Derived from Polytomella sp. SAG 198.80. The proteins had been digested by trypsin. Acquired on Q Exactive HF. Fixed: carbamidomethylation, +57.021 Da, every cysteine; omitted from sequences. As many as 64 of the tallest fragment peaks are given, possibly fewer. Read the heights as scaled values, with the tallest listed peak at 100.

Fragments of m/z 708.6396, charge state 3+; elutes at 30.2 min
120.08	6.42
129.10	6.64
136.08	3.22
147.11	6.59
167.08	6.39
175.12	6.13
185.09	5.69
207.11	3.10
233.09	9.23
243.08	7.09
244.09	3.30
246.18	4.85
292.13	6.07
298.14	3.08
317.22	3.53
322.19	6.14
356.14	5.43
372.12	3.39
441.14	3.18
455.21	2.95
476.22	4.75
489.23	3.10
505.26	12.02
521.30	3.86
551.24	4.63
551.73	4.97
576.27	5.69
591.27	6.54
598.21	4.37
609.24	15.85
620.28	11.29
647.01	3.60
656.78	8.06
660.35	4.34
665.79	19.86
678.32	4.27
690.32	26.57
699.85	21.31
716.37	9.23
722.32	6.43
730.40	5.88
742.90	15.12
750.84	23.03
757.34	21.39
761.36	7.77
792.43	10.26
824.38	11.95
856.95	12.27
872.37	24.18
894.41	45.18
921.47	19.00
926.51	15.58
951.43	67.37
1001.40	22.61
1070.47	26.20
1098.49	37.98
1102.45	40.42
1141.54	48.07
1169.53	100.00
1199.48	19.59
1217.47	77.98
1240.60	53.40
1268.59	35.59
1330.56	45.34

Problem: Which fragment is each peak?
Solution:
147.11 y(1)
505.26 y(5)
620.28 y(6)
757.34 y(7)
872.37 y(8)
1001.40 y(9)
1102.45 y(10)
551.73 y(10) 2+
1217.47 y(11)
609.24 y(11) 2+
1330.56 y(12)
665.79 y(12) 2+
722.32 y(13) 2+
750.84 y(14) 2+
824.38 y(15) 2+
129.10 y(1)-H2O
1199.48 y(11)-H2O
656.78 y(12)-H2O 2+
243.08 b(2)-H2O
372.12 b(3)-H2O
233.09 a(2)
292.13 int(SFG)
120.08 imm F

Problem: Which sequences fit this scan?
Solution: EMESFGLLDTEDHDGTAEK [99%]